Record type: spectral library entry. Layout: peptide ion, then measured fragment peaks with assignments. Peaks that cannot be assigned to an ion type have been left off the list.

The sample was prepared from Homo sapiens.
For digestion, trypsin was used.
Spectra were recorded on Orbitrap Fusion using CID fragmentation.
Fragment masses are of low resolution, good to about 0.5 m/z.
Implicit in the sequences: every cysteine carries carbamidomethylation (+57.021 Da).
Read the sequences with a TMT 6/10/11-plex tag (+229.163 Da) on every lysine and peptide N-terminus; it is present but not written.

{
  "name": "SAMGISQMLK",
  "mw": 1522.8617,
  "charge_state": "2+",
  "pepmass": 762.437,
  "mz": [376.23, 388.28, 519.26, 576.32, 620.52, 689.43, 748.44, 749.42, 753.33, 835.50, 904.51, 948.58, 1005.70, 1035.67, 1136.68],
  "intensity": [631, 310, 455, 339, 377, 245, 649, 393, 999, 454, 238, 241, 340, 207, 440],
  "ion": ["y1", "b2", "b3", "b4", "y3", "b5", "y4", "y4 13C", "parent-H2O 2+", "y5", "b7", "y6", "y7", "b8", "y8"]
}
Probability correct: 0.99

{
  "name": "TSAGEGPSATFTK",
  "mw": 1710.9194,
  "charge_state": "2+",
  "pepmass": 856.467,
  "mz": [303.27, 331.30, 376.25, 400.13, 418.33, 461.27, 477.34, 489.30, 546.28, 624.41, 647.35, 657.38, 675.41, 676.43, 707.42, 725.54, 732.41, 733.51, 796.49, 847.53, 916.45, 969.49, 980.52, 981.58, 987.51, 988.44, 1019.65, 1037.59, 1038.50, 1088.59, 1148.59, 1166.60, 1217.52, 1223.67, 1235.55, 1294.66, 1295.70, 1318.62, 1336.65, 1381.75, 1382.66],
  "intensity": [86, 103, 221, 48, 115, 131, 209, 202, 183, 232, 211, 52, 828, 121, 67, 198, 351, 46, 133, 493, 118, 51, 323, 106, 164, 43, 71, 999, 256, 83, 48, 138, 52, 357, 118, 133, 44, 58, 104, 252, 78],
  "ion": ["a1", "b1", "y1", "b2-H2O", "b2", "a3", "y2", "b3", "b4", "y3", "a5", "b5-H2O", "b5", "b5 13C", "y4-H2O", "y4", "b6", "b6 13C", "y5", "parent-H2O 2+", "b8", "b9-H2O", "y7", "y7 13C", "b9", "b9 13C", "y8-H2O", "y8", "y8 13C", "b10", "y9-H2O", "y9", "b11-H2O", "y10", "b11", "y11", "y11 13C", "b12-H2O", "b12", "y12", "y12 13C"]
}
Probability correct: 0.99